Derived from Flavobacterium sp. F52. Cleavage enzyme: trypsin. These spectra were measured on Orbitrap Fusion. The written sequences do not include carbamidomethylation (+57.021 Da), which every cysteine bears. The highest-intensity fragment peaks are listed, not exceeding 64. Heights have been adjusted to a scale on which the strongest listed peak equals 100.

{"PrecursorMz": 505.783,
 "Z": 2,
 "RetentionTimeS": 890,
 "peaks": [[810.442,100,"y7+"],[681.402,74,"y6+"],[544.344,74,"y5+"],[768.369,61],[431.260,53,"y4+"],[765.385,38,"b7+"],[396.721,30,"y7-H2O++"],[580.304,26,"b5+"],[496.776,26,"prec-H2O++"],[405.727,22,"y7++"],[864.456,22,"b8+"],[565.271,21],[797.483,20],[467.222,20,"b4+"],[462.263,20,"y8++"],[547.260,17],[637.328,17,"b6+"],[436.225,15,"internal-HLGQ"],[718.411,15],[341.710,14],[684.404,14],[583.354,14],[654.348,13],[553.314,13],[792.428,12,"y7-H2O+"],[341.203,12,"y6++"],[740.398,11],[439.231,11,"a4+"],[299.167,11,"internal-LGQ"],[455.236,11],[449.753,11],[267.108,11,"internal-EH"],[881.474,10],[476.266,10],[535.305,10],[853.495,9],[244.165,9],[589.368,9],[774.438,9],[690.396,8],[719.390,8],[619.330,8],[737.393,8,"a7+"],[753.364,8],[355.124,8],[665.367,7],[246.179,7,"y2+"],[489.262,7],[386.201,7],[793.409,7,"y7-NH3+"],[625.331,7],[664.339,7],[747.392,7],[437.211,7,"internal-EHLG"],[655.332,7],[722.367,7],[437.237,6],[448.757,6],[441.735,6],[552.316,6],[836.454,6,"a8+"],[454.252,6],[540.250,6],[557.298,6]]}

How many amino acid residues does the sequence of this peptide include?
9 residues in total.

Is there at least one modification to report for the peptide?
No modification to report.

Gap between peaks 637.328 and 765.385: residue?
The spacing comes out at 128.057. That corresponds to glutamine (Q), residue mass 128.059.

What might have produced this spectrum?
SIEHLGQVK (prob. 0.99)

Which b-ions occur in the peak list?
b4, b5, b6, b7 and b8.

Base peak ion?
The peak at m/z 810.442 is y7+: the last 7 residues (EHLGQVK), charge 1+.

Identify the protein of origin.
Uncharacterized membrane protein YcaP, DUF421 family (SAMN02927916_1315, A0ABY0LH93, Flavobacterium anhuiense), residues 142 to 150 (not unique: other genes encoding it, 1).